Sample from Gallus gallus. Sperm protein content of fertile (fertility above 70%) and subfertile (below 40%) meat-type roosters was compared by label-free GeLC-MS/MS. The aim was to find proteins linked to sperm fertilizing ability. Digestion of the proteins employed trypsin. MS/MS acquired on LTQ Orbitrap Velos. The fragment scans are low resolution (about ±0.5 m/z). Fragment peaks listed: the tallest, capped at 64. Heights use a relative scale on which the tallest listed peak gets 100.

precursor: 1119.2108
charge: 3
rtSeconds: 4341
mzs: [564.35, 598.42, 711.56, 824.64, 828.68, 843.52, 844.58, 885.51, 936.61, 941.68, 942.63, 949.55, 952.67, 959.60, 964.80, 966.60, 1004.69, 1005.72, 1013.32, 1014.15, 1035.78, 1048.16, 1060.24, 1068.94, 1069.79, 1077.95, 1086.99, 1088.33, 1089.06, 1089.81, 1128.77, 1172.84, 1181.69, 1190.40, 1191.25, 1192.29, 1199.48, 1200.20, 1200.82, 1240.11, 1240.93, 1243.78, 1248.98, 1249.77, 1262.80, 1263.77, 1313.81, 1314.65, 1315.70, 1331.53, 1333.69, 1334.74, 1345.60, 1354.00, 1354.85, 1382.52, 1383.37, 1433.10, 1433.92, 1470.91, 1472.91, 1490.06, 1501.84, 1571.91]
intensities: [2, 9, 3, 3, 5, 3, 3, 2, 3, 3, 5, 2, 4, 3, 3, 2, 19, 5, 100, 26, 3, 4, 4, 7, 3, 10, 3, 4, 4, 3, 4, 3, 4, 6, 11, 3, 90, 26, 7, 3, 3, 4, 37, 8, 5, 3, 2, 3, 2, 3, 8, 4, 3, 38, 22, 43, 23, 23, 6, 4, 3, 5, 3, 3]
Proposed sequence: VDYNTGPIVWGEPGTNGQHAFYQLIHQGTR
Chance of being right: 0.99
Chemical formula: C151H219N43O45
Backbone bonds with an ion: 17 of 29
Protein match: Glucose-6-phosphate isomerase (GPI, A0A8V0XXA9)
Position in protein: 373-402
Taxon: Gallus gallus
Observed mass: 3354.611 Da
Residues whose order the peaks leave open: V1-Y3, P7-I8, W10-G11, G14-T15, N16-Q18, F21-Y22, H26-R30
Assignments: 598.42: y5+, 711.56: y6+, 824.64: y7+, 952.67: y8+, 1262.80: y10+, 1333.69: y11+, 1470.91: y12+, 885.51: y15++, 964.80: y17++, 1013.32: y18++, 1077.95: y19++, 1199.48: y21++, 1248.98: y22++, 1354.00: y24++, 1382.52: y25++, 1433.10: y26++, 1490.06: y27++, 959.60: b9+, 843.52: b8-NH3+, 942.63: b9-NH3+, 1263.77: y10+ isotope, 1334.74: y11+ isotope